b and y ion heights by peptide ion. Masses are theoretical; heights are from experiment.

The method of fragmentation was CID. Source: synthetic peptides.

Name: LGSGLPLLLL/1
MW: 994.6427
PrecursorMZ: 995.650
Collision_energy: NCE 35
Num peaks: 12
358.270 5 y3
428.250 109 b5
471.354 17 y4
525.303 163 b6
568.407 301 y5
638.387 126 b7
681.491 8 y6
738.512 5 y7
751.471 516 b8
825.544 16 y8
864.555 999 b9
882.566 228 y9

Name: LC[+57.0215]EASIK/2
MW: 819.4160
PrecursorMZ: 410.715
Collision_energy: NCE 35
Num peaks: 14
147.113 31 y1
209.637 1 y4^2
260.197 16 y2
274.122 326 b2
274.158 326 y5^2
347.229 47 y3
354.173 118 y6^2
403.165 44 b3
418.266 102 y4
474.202 17 b4
547.309 999 y5
561.234 10 b5
674.318 11 b6
707.339 421 y6

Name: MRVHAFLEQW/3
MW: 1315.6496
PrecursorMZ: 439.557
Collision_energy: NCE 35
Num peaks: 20
194.112 1 b3^2
205.097 125 y1
262.642 2 b4^2
288.149 2 b2
298.160 6 b5^2
333.156 7 y2
371.694 19 b6^2
428.237 536 b7^2
462.198 1 y3
492.758 103 b8^2
515.261 2 y8^2
524.276 3 b4
556.787 999 b9^2
575.282 1 y4
593.312 1 y9^2
595.313 4 b5
722.351 1 y5
742.382 2 b6
855.466 1 b7
984.508 1 b8

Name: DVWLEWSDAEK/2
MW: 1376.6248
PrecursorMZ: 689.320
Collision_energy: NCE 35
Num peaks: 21
215.103 30 b2
275.129 1 y5^2
276.155 20 y2
347.193 40 y3
401.182 320 b3
462.219 250 y4
489.232 4 y8^2
514.266 260 b4
549.251 313 y5
582.272 999 y9^2
631.806 14 y10^2
643.309 351 b5
735.331 565 y6
829.388 208 b6
864.373 739 y7
916.420 181 b7
977.457 418 y8
1031.447 34 b8
1102.484 56 b9
1163.537 227 y9
1231.527 109 b10

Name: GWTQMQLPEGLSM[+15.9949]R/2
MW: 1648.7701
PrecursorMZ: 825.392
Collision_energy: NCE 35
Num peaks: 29
244.108 8 b2
322.154 10 y2
345.156 33 b3
403.197 3 y7^2
409.186 80 y3
473.214 8 b4
522.270 15 y4
579.292 78 y5
589.289 4 y10^2
604.255 58 b5
653.318 35 y11^2
703.842 127 y12^2
708.334 16 y6
732.313 78 b6
796.882 33 y13^2
805.387 999 y7
845.397 271 b7
918.471 265 y8
942.450 13 b8
1046.530 147 y9
1071.493 50 b9
1128.514 14 b10
1177.570 94 y10
1241.598 98 b11
1305.629 16 y11
1328.630 11 b12
1406.677 6 y12
1475.666 13 b13
1592.756 1 y13

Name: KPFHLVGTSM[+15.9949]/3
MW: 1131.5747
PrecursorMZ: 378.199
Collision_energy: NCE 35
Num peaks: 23
166.053 296 y1
187.115 2 b3^2
226.155 5 b2
253.085 35 y2
255.645 12 b4^2
312.187 37 b5^2
354.133 3 y3
361.721 46 b6^2
373.223 1 b3
390.232 20 b7^2
411.154 6 y4
440.756 228 b8^2
454.221 5 y8^2
484.272 999 b9^2
502.747 39 y9^2
510.223 35 y5
510.282 35 b4
623.307 7 y6
623.366 7 b5
722.435 5 b6
760.366 1 y7
779.456 4 b7
880.504 1 b8

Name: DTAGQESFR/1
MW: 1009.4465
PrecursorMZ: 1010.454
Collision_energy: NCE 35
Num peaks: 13
288.119 1 b3
322.187 5 y2
345.140 4 b4
409.219 70 y3
473.199 7 b5
538.262 9 y4
602.242 15 b6
666.321 8 y5
689.274 15 b7
723.342 23 y6
794.379 32 y7
836.342 5 b8
895.427 999 y8

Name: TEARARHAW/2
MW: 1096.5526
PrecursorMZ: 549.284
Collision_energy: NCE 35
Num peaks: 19
205.097 10 y1
231.098 19 b2
265.140 1 b5^2
276.134 16 y2
302.135 4 b3
343.191 7 b6^2
398.720 16 y6^2
411.720 52 b7^2
413.193 70 y3
434.238 999 y7^2
447.239 93 b8^2
458.236 18 b4
498.760 8 y8^2
529.273 7 b5
569.294 10 y4
640.331 52 y5
685.374 46 b6
796.432 1 y6
822.433 2 b7

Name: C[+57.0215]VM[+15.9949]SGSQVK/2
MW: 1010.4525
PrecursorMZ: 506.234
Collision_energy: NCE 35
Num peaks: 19
147.113 10 y1
246.181 103 y2
259.650 8 y5^2
260.106 212 b2
303.166 40 y6^2
374.240 105 y3
376.684 36 y7^2
407.142 340 b3
426.218 171 y8^2
461.272 131 y4
494.174 226 b4
518.293 143 y5
551.195 17 b5
605.325 370 y6
638.227 54 b6
752.361 999 y7
766.286 62 b7
851.429 34 y8
865.354 85 b8

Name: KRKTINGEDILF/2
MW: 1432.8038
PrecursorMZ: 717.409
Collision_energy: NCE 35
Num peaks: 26
279.170 19 y2
285.203 14 b2
371.240 14 b6^2
392.254 8 y3
413.298 14 b3
464.272 15 b8^2
507.281 10 y4
514.346 19 b4
521.786 138 b9^2
575.311 5 y10^2
578.328 456 b10^2
627.430 44 b5
634.870 999 b11^2
653.362 693 y11^2
693.345 13 y6
741.473 30 b6
798.494 10 b7
807.388 8 y7
920.472 5 y8
927.537 30 b8
1021.520 2 y9
1042.564 76 b9
1149.615 9 y10
1155.648 32 b10
1268.732 6 b11
1305.716 5 y11

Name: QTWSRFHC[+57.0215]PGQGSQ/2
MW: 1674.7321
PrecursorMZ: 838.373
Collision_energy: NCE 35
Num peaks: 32
291.130 4 y3
416.193 6 b3
419.188 30 y4
472.230 15 b7^2
476.210 65 y5
509.214 8 y9^2
552.246 47 b8^2
573.263 999 y6
587.265 27 y10^2
600.772 21 b9^2
629.283 44 b10^2
630.781 36 y11^2
659.326 90 b5
693.312 289 b11^2
721.823 137 b12^2
723.820 171 y12^2
733.293 646 y7
765.339 304 b13^2
774.344 818 y13^2
806.394 239 b6
870.352 91 y8
943.453 466 b7
1017.421 46 y9
1103.484 724 b8
1173.522 21 y10
1200.537 42 b9
1257.558 19 b10
1260.554 26 y11
1385.617 8 b11
1442.638 11 b12
1446.633 35 y12
1529.670 11 b13